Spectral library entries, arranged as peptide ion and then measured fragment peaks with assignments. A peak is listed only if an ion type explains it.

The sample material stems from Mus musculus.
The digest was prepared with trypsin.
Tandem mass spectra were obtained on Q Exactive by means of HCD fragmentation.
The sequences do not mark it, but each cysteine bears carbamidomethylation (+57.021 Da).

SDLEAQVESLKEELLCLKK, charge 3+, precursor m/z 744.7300
{175.071, 24} a2;{183.112, 9} internal-SL-H2O;{200.102, 33} internal-AQ;{201.123, 26} internal-SL;{203.066, 52} b2;{215.138, 31} internal-LE-CO
{229.118, 17} internal-DL;{242.185, 16} internal-LK;{243.133, 44} internal-LE;{274.121, 10} internal-LC;{275.207, 29} y2;{298.139, 14} b3-H2O
{299.171, 12} internal-AQV;{311.134, 18} internal-EAQ-H2O;{314.171, 13} internal-LEA;{316.150, 48} b3;{329.144, 17} internal-EAQ;{388.291, 14} y3
{427.181, 11} b4-H2O;{428.213, 12} internal-EAQV;{445.191, 16} b4;{548.321, 28} y4;{580.839, 9} y9 2+;{661.405, 18} y5
{680.896, 14} y11 2+;{736.412, 14} y12-H2O 2+;{774.488, 17} y6;{794.950, 39} y13 2+;{849.974, 14} y14-H2O 2+;{850.470, 32} y14-NH3 2+
{858.979, 28} y14 2+;{894.498, 100} y15 2+;{903.531, 20} y7;{950.017, 17} y16-H2O 2+;{950.511, 23} y16-NH3 2+;{959.020, 68} y16 2+
{1015.565, 28} y17 2+;{1032.573, 42} y8;{1160.669, 35} y9;{1273.755, 14} y10;{1360.786, 26} y11;{1489.824, 25} y12
{1588.893, 14} y13
Chance of being right: 0.99

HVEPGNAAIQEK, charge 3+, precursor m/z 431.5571
{102.055, 21} immonium E;{110.071, 100} immonium H;{129.102, 84} y1-H2O;{130.086, 32} y1-NH3;{147.112, 42} y1;{209.140, 22} a2
{237.134, 38} b2;{269.124, 15} internal-PGN;{276.155, 30} y2;{348.166, 43} b3-H2O;{353.168, 13} b7 2+;{366.177, 96} b3
{371.190, 14} internal-IQE;{386.203, 42} y3-H2O;{387.187, 47} y3-NH3;{404.212, 24} y3;{517.299, 54} y4;{520.250, 22} b5
{588.334, 34} y5;{634.293, 43} b6
Chance of being right: 0.99